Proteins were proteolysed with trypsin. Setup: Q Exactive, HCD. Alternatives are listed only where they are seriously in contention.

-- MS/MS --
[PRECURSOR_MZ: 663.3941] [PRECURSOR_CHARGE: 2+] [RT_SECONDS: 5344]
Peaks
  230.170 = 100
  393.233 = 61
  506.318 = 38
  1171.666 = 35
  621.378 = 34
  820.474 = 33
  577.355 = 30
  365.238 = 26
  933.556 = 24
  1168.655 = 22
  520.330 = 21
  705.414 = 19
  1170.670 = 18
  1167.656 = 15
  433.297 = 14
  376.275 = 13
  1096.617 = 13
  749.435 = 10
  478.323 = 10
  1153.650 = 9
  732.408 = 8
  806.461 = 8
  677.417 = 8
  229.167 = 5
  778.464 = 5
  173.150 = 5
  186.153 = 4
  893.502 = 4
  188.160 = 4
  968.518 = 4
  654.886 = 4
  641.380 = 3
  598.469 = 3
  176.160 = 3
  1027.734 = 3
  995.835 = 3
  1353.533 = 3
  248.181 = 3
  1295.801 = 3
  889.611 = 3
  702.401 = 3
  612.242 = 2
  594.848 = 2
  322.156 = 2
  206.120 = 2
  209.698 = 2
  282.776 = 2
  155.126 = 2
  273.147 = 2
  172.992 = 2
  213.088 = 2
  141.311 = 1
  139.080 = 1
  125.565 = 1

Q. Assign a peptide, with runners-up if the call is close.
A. (+229.16)-YLAQTSGK(+229.16) - 99%

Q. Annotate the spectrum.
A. 230.170 whole tag, 393.233 b1, 506.318 b2, 621.378 y4, 820.474 y6, 577.355 b3, 365.238 a1, 933.556 y7, 520.330 y3, 705.414 b4, 433.297 y2, 376.275 y1, 749.435 y5, 478.323 a2, 732.408 y5-17, 806.461 b5, 677.417 a4, 778.464 a5, 654.886 precursor-17(2+)

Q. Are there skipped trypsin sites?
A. Zero.

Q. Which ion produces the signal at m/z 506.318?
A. That's b2 at m/z 506.318, in other words the first 2 residues (YL), charge 1+.